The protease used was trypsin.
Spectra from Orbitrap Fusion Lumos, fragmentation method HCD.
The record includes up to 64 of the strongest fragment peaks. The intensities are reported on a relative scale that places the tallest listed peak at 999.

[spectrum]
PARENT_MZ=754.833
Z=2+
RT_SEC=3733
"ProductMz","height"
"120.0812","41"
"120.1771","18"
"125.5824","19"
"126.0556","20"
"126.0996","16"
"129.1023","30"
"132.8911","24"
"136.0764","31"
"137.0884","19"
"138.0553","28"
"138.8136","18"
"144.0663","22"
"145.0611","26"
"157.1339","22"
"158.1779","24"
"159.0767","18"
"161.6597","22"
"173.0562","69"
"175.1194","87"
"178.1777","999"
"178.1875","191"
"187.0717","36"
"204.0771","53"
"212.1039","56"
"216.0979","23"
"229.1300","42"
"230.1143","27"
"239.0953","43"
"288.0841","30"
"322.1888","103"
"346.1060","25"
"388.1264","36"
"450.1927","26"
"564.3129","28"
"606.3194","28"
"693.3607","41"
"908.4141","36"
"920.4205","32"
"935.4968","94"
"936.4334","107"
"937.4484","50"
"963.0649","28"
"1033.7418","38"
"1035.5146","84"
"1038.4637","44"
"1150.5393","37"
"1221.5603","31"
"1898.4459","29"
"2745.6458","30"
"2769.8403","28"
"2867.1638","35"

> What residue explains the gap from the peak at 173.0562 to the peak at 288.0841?
The two peaks differ by 115.0279; this matches aspartate (D), residue mass 115.0269.

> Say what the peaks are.
936.4334 -> y7, 175.1194 -> y1, 1035.5146 -> y8, 173.0562 -> b2, 693.3607 -> y5, 120.0812 -> F immonium, 1221.5603 -> y10, 288.0841 -> b3, 564.3129 -> y4, 145.0611 -> a2

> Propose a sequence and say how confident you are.
DGDGEVNEEEFLR
Probability correct: 98%

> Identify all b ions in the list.
b2 and b3.

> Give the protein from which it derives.
Centrin-1 (CETN1, Q12798, Homo sapiens), residues 152 to 164.